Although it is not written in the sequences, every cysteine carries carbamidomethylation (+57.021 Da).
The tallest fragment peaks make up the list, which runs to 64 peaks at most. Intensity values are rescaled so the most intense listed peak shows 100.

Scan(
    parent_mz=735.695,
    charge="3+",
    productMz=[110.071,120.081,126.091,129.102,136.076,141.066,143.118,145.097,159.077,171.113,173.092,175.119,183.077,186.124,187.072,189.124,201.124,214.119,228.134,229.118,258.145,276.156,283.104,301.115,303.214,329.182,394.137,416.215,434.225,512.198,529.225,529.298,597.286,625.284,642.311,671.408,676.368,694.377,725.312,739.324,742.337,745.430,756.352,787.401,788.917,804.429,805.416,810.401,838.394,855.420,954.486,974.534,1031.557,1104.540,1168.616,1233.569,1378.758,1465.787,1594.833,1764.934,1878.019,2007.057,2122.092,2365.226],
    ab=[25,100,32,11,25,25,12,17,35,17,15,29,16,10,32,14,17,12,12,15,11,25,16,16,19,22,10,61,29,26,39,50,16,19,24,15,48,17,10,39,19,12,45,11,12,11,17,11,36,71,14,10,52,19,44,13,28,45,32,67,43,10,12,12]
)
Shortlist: {"[+42.0106]-QAPGKGLEWVAVMSYNGNNK": "10%", "QAPGKGLEWVAVMSYNGNNK[+42.0106]": "10%", "QAPGK[+42.0106]GLEWVAVMSYNGNNK": "5%"}
The peaks do not settle the modification site.
Fragment assignments for the first candidate:
m/z 756.35: y13²⁺
m/z 694.38: b7
m/z 129.10: y1-H2O
m/z 676.37: b7-H2O
m/z 805.42: b8-H2O
m/z 214.12: a2
m/z 136.08: imm Y

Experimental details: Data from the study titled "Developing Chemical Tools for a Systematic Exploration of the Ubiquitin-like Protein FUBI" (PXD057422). Species: Homo sapiens. Conditions of this sample: strain: HEK293T; material: cell lysate pulldown; extract: neutravidin affinity pulldown. Protease used: trypsin. These spectra were measured on Orbitrap Exploris 480. Charge deconvolution was applied to those fragments whose charge was readable.